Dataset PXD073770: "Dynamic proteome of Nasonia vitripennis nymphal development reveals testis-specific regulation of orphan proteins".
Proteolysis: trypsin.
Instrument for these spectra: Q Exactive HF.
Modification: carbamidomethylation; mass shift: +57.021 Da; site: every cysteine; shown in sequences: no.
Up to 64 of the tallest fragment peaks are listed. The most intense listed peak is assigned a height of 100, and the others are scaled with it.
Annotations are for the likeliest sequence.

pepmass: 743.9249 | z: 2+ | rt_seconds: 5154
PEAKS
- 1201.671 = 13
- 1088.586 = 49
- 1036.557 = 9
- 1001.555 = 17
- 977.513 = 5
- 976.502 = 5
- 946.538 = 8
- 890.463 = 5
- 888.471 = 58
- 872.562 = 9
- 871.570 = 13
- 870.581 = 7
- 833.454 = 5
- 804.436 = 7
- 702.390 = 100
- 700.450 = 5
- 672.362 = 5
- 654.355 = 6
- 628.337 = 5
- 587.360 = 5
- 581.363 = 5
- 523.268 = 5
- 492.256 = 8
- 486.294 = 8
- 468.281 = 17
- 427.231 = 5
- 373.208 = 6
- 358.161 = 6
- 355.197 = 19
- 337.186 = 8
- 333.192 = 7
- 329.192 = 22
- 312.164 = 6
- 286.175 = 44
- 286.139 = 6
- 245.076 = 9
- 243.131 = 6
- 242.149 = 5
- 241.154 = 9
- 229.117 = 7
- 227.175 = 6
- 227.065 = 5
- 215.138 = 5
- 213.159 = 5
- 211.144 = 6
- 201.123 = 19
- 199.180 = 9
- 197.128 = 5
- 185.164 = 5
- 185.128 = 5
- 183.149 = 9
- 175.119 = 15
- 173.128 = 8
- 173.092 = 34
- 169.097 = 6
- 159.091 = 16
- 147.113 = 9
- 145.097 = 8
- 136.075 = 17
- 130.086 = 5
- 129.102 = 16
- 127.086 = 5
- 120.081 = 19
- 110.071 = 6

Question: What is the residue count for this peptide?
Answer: The peptide has 13 residues.

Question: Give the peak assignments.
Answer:
175.119 y1 +R
329.192 y3 +PG
492.256 y4 +Y
702.390 y6 +PI
888.471 y7 +W
1001.555 y8 +L
1088.586 y9 +S
1201.671 y10 +I
173.092 b2 +TA
286.175 b3 +L
486.294 b5 +IS
312.164 y3-NH3
468.281 b5-H2O
581.363 b6-H2O
145.097 a2
173.128 int. IS-CO
183.149 int. PI-CO
185.128 int. AL
199.180 int. LI-CO
201.123 int. IS
211.144 int. PI
227.175 int. LI
136.075 immonium Y
159.091 immonium W

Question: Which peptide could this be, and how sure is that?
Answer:
1. TALISLWPIYPGR [firm]

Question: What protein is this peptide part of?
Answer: Membrane-associated protein Hem (100118019, A0A7M7G360), residues 200 to 212.

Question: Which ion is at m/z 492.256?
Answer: m/z: 492.256 | Ion: y4 | Description: the last 4 residues (YPGR), charge 1+

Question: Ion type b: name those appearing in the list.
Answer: b2, b3 and b5.

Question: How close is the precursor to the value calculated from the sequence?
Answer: Error +0.6 ppm vs. calculated m/z 743.9245.